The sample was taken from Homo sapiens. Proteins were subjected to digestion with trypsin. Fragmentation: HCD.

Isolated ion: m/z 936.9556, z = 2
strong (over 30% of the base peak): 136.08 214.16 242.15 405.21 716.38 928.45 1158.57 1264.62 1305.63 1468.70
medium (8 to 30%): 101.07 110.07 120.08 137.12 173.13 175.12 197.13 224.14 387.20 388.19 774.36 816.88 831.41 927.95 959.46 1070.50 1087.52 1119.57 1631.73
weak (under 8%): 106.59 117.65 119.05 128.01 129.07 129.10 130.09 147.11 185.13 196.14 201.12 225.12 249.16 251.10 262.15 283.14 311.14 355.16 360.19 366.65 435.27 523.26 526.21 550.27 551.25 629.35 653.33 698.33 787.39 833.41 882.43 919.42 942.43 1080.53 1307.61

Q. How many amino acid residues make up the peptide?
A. It has 15 residues.

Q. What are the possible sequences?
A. {"QLYYFAQQN(+0.98)SGHFLR": "confident, 98%"}

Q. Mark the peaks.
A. y1 at 175.12 | y3 at 435.27 | y5 at 629.35 | y6 at 716.38 | y7 at 831.41 | y8 at 959.46 | y9 at 1087.52 | y10 at 1158.57 | y11 at 1305.63 | y11 2+ at 653.33 | y12 at 1468.70 | y13 at 1631.73 | b2 at 242.15 | b3 at 405.21 | y8-NH3 at 942.43 | y9-NH3 at 1070.50 | b2-H2O at 224.14 | b2-NH3 at 225.12 | b3-H2O at 387.20 | b3-NH3 at 388.19 | b4-H2O at 550.27 | b4-NH3 at 551.25 | b5-NH3 at 698.33 | a1 at 101.07 | a2 at 214.16 | precursor-H2O 2+ at 927.95 | precursor-NH3 2+ at 928.45 | immonium H at 110.07 | immonium F at 120.08 | immonium Y at 136.08

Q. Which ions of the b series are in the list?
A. b2 and b3.

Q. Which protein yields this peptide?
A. Interferon regulatory factor 4 (IRF4, Q15306), residues 412 to 426.

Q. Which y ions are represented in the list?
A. y1, y3, y5, y6, y7, y8, y9, y10, y11, y12 and y13.